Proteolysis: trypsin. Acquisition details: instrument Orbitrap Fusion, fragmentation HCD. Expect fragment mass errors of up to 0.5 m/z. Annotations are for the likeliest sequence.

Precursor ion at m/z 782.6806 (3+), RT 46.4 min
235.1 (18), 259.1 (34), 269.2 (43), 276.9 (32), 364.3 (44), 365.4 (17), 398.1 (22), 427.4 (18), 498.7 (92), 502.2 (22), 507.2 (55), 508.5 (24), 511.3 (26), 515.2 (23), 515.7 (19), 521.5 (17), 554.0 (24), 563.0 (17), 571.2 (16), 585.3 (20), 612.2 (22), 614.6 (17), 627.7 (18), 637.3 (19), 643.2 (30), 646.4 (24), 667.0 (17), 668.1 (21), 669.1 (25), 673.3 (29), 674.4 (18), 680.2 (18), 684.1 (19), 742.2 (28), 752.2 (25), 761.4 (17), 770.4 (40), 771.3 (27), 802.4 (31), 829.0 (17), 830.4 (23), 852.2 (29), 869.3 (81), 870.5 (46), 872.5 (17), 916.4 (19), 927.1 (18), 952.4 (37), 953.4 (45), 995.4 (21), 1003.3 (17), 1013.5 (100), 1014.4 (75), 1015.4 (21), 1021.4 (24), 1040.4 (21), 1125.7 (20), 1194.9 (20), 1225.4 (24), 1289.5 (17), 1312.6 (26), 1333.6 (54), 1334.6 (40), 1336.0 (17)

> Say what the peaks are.
269.2 [y2 +LH], 515.2 [y4 +FV], 673.3 [y6 +GT], 802.4 [y7 +E], 916.4 [y8 +N], 1013.5 [y9 +P], 507.2 [y9^2+], 1289.5 [y11 +M[Oxidation]E], 612.2 [b6], 669.1 [b7 +G], 770.4 [b8 +T], 869.3 [b9 +V], 1333.6 [b13], 830.4 [y15-H2O^2+], 752.2 [b8-H2O], 952.4 [b10-H2O], 953.4 [b10-NH3], 870.5 [b9 13C], 1014.4 [y9 13C], 1334.6 [b13 13C]

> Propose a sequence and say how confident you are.
DGSSHQGTVTSM[Oxidation]EPNEGTFVLH - near certain

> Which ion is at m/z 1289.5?
The peak at m/z 1289.5 is assigned to y11, which represents the last 11 residues (MEPNEGTFVLH), charge 1+.

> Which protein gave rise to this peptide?
Signal recognition particle receptor subunit beta (C24_LOCUS21274, A0A5S9Y1P0), residues 104 to 125 (not unique: other genes encoding it, 1).